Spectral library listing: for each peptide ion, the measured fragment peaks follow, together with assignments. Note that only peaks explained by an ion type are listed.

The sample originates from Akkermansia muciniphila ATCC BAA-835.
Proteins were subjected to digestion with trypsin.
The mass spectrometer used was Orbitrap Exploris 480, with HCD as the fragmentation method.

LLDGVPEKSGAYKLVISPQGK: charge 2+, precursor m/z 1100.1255
129.102 96 y1-H2O
272.124 140 int. DGV
355.198 197 int. PEK
385.209 322 int. LDGV
399.224 223 b4
429.246 624 y4
470.297 333 a5
498.292 180 b5
516.278 520 y5
629.361 191 y6
728.432 127 y7
841.519 98 y8
851.483 999 y16²⁺
929.526 209 y18²⁺
930.028 338 y18²⁺ M+1
987.041 77 y19²⁺
987.541 146 y19²⁺ M+1
1091.130 85 p-H2O²⁺
1091.599 282 p-NH3²⁺
1186.684 108 y11-NH3
1260.722 89 y12
1347.762 158 y13
1475.849 72 y14
1570.898 78 b15
1571.900 95 b15 M+1
1683.984 123 b16
1701.968 348 y16
1771.011 87 b17
ID confidence: 0.99

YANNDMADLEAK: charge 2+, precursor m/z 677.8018
129.102 162 y1-H2O
130.086 55 y1-NH3
136.076 999 Y immonium
147.113 121 y1
186.087 52 int. AN
207.113 550 a2
218.150 218 y2
229.093 86 int. NN
235.108 284 b2
329.182 83 y3-H2O
344.121 67 int. NND
347.192 106 y3
349.149 68 b3
460.277 181 y4
575.304 233 y5
646.341 415 y6
777.381 366 y7
892.408 306 y8
1006.451 248 y9
1103.468 132 y10-NH3
1120.493 368 y10
1174.502 66 y11-NH3
1191.530 161 y11
ID confidence: 0.99